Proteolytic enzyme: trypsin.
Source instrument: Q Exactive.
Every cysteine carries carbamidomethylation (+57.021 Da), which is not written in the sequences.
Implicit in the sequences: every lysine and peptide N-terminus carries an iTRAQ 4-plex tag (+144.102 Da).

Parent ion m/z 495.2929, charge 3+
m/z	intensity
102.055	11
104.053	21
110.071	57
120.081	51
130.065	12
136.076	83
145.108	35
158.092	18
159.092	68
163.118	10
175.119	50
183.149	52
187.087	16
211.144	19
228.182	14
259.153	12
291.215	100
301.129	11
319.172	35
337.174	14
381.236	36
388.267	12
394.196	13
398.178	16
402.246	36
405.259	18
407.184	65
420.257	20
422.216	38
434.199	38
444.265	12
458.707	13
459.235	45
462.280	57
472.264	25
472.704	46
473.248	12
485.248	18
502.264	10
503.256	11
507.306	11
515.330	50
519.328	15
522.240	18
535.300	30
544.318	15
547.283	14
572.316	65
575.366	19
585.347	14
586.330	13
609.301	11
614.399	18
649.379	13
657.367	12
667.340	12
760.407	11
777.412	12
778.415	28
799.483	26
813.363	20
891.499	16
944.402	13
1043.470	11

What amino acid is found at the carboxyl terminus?
Arginine (R).

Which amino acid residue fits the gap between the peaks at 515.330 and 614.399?
Peak-to-peak difference 99.069; matches valine (V), residue mass 99.068.

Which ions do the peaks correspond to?
  175.119 y1 +R
  402.246 y3 +VQ
  515.330 y4 +I
  614.399 y5 +V
  799.483 y7 +NA
  459.235 b3 +EAN
  572.316 b4 +L
  158.092 y1-NH3
  544.318 a4
  102.055 E immonium
  145.108 tag ion

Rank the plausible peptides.
EANLLNAVIVQR, probability 99%

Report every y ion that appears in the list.
y1, y3, y4, y5 and y7.

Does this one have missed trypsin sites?
It has none.